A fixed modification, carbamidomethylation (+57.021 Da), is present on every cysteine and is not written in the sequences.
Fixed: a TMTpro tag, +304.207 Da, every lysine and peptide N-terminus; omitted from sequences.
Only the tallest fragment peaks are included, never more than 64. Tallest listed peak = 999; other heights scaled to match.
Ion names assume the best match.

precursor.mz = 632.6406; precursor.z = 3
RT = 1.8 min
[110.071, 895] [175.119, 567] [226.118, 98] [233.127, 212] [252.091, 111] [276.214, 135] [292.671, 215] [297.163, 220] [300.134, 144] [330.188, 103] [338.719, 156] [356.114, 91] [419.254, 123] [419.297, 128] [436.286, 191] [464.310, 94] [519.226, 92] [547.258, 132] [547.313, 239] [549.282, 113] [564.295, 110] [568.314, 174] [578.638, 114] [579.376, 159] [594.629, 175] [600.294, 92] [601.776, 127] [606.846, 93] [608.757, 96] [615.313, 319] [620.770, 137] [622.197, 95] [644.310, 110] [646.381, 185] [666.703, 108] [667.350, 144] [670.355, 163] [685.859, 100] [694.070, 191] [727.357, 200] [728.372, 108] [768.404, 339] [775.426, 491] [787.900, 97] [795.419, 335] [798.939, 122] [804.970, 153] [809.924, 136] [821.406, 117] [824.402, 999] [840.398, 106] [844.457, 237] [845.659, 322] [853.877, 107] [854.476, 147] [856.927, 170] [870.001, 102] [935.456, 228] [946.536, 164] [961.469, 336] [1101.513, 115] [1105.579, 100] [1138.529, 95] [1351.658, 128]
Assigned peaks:
175.119  y1
564.295  y4
727.357  y5
824.402  y6
961.469  y7
419.254  b1
547.313  b2
646.381  b3
775.426  b4
935.456  b5
547.258  y4-NH3
110.071  Imm-H
Proposed peptide: NQVECHPYFNQR
Certainty: 99%
Monoisotopic mass: 1894.9069 Da
Error: -3.7 ppm
Share of listed intensity explained: 37%
Cleavages seen: 9 of 11
Observed mass: 1894.900 Da
Termini: one end was not made by the enzyme
Residues whose order the peaks leave open: F9-Q11

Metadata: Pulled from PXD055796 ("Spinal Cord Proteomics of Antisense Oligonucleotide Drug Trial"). The sample was obtained from Homo sapiens. Conditions of this sample: run type: fraction series; material: spinal cord tissue; extract: high-pH reversed-phase peptide fraction; fraction: 62. Digested with trypsin. The fragmentation method was HCD, and the measurements were made on Orbitrap Astral.